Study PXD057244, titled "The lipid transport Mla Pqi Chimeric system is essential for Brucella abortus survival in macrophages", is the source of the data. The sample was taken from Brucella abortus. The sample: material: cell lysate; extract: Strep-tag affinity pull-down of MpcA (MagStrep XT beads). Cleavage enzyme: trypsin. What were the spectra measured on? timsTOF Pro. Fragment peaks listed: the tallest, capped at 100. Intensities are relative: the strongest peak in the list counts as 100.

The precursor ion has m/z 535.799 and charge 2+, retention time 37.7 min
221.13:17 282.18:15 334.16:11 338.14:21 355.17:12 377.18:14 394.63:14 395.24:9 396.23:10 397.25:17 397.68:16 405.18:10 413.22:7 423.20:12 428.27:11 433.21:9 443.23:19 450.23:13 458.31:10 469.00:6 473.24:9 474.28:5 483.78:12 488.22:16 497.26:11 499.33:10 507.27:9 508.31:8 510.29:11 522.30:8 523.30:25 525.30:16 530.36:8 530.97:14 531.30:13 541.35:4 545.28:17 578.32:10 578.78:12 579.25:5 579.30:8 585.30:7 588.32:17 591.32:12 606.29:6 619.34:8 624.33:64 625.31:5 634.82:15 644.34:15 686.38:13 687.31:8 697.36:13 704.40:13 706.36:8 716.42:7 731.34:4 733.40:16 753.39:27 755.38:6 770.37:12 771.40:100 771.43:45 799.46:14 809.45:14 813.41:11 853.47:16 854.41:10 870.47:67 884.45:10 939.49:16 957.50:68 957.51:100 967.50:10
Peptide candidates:
1) LSVFTQFTK: 0.99
Modifications: none
Elemental formula: C51H79N11O14
Intensity explained: 35%
Bond coverage: 5 of 8
From protein: PRC-barrel domain-containing protein (BruAb1_1649, Q57BL5)
Observed mass: 1069.583 Da
Residues the ladder does not order: Q6-K9
Interpreted peaks:
y4: 523.30
y5: 624.33
y6: 771.40
y7: 870.47
y8: 957.51
y6-H2O: 753.39
y8-H2O: 939.49
b3-H2O: 282.18
internal FTQ: 377.18